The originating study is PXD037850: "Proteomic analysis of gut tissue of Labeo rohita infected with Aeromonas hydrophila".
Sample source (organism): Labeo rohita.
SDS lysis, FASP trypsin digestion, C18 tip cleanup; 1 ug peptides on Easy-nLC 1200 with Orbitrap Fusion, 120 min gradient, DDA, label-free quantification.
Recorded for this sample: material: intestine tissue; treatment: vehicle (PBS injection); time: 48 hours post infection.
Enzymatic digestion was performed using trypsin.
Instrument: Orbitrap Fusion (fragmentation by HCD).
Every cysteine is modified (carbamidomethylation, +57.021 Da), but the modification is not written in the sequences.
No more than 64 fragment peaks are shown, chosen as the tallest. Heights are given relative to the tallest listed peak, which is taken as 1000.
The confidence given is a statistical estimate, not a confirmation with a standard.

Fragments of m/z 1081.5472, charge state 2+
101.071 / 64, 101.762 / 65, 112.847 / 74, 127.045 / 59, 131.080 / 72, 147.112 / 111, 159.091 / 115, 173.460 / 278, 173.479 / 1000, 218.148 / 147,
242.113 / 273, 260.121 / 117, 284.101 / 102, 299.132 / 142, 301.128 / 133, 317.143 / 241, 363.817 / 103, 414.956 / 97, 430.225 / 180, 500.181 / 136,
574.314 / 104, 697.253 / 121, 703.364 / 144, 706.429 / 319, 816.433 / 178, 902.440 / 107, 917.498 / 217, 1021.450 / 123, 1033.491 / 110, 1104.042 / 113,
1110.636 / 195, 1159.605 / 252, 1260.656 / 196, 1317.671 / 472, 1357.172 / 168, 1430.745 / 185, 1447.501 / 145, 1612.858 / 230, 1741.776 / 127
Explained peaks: y1 +K (147.112), y2 +A (218.148), y5 +DQI (574.314), y6 +E (703.364), y7 +I (816.433), y8 +T (917.498), y10 +EI (1159.605), y11 +T (1260.656), y12 +G (1317.671), y13 +L (1430.745), b2 +WN (301.128), b2-NH3 (284.101), b4-NH3 (500.181), imm Q (101.071), imm W (159.091)
Possible peptides:
#1 WNTDNTLGTEITIEDQIAK, probability 75%
#2 WNTDNTLGTEITLEDQLAK, probability 10%
Leucine and isoleucine cannot be told apart here.
Measured neutral mass: 2161.080 Da